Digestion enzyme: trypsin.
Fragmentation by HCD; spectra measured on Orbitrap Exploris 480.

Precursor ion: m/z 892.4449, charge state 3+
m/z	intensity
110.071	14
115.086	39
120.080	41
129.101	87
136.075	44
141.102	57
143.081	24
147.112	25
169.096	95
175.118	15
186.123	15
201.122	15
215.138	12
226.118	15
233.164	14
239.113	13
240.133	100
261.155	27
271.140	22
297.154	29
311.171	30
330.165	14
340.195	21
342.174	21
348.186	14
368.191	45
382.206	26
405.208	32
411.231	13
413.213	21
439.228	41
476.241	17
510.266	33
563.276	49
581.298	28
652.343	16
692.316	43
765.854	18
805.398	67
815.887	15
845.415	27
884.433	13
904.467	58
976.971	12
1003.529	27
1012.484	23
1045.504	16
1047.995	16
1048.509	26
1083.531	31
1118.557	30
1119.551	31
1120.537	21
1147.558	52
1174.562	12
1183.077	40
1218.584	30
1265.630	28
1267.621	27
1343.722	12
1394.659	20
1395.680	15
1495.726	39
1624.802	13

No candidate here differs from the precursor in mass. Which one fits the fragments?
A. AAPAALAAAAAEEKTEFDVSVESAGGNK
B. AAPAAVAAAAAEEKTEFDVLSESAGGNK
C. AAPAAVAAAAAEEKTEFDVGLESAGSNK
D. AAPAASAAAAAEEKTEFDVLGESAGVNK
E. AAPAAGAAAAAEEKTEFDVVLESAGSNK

The answer is E. Ion types: b and y; matched: 9 for A, 9 for B, 15 for C, 9 for D and 29 for E.

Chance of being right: 99%
Explained peaks: 115.086 (a2), 120.080 (Imm-F), 129.101 (y1-H2O), 141.102 (int. AP-CO), 143.081 (b2), 147.112 (y1), 169.096 (int. AP), 240.133 (b3), 261.155 (y2), 271.140 (int. AAGA), 297.154 (int. PAAG), 311.171 (b4), 330.165 (int. LES), 348.186 (y3), 368.191 (int. PAAGA), 382.206 (b5), 405.208 (y4), 411.231 (a6), 439.228 (b6), 476.241 (y5), 510.266 (b7), 563.276 (y6), 581.298 (b8), 652.343 (b9), 692.316 (y7), 805.398 (y8), 904.467 (y9), 976.971 (y18^2), 1003.529 (y10), 1012.484 (y19^2), 1047.995 (y20^2), 1048.509 (b22-NH3^2), 1083.531 (y21^2), 1118.557 (y11), 1119.551 (y11+i), 1147.558 (y23^2), 1174.562 (y24-NH3^2), 1183.077 (y24^2), 1218.584 (y25^2), 1265.630 (y12), 1394.659 (y13), 1495.726 (y14)